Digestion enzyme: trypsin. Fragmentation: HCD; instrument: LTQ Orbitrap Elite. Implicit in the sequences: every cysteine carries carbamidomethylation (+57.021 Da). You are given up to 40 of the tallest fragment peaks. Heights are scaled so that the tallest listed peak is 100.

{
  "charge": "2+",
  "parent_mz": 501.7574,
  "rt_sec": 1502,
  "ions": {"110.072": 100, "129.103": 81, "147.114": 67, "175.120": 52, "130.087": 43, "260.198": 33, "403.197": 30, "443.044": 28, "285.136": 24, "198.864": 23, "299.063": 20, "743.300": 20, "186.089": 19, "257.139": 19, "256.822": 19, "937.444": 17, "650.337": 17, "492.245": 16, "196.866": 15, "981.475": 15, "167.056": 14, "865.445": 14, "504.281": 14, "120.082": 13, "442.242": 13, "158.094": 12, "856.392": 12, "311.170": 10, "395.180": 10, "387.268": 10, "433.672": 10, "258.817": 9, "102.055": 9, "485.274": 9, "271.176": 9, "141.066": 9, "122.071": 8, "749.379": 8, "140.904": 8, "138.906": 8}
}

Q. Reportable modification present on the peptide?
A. None.

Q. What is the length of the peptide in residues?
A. Length: 8 residues.

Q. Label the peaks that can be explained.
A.
ion	m/z
y(1) +K	147.114
y(2) +L	260.198
y(7)	865.445
b(2) +HF	285.136
b(7)	856.392
y(1)-H2O	129.103
y(1)-NH3	130.087
b(3)-H2O	395.180
a(2)	257.139
H immonium	110.072
F immonium	120.082

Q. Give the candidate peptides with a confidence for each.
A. HFQQSDLK (confident, 99%)

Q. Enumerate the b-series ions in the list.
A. b2 and b7.

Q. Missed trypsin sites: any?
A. There are none.